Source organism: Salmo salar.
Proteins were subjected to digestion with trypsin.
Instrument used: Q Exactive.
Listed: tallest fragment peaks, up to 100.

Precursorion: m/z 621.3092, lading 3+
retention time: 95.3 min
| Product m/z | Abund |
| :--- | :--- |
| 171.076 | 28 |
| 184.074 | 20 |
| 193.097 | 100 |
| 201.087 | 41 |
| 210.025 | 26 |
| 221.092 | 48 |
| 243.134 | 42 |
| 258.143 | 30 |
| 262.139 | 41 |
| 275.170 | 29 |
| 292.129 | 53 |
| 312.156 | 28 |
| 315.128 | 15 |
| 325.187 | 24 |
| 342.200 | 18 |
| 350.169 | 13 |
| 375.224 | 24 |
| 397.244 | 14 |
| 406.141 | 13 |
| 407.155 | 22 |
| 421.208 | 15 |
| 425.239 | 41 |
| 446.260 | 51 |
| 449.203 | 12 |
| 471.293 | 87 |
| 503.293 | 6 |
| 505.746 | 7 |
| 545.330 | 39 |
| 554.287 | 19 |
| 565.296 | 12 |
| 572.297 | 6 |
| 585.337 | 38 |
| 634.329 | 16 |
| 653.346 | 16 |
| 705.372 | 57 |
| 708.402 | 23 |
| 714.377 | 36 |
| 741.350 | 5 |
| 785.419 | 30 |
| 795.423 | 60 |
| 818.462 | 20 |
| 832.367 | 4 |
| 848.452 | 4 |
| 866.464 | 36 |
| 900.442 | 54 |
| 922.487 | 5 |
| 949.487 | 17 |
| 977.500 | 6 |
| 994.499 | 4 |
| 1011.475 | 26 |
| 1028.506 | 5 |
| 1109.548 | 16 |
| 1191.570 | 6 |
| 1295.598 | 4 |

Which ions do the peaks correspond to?
y2-NH3 = 258.14, y2 = 275.17, b3-H2O = 312.16, internal-QDA = 315.13, internal-PVQ = 325.19, internal-YQD = 407.16, b4-H2O = 425.24, y4 = 471.29, y9-H2O^2 = 505.75, b5-H2O = 554.29, b5 = 572.30, y5 = 585.34, b6-H2O = 653.35, y6 = 714.38, y7 = 785.42, y8 = 900.44, y9-NH3 = 1011.48, y9 = 1028.51, y10 = 1191.57

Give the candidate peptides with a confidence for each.
ESLLEVYQDAENPVQK (0.99)
Likely also present: GYAEFSVDQASYVALDK, charge 3, m/z 621.63; its peaks: b2 = 221.09, y2 = 262.14, b3 = 292.13, y3 = 375.22, y4 = 446.26, y5 = 545.33, y7 = 795.42, y8 = 866.46, y10 = 1109.55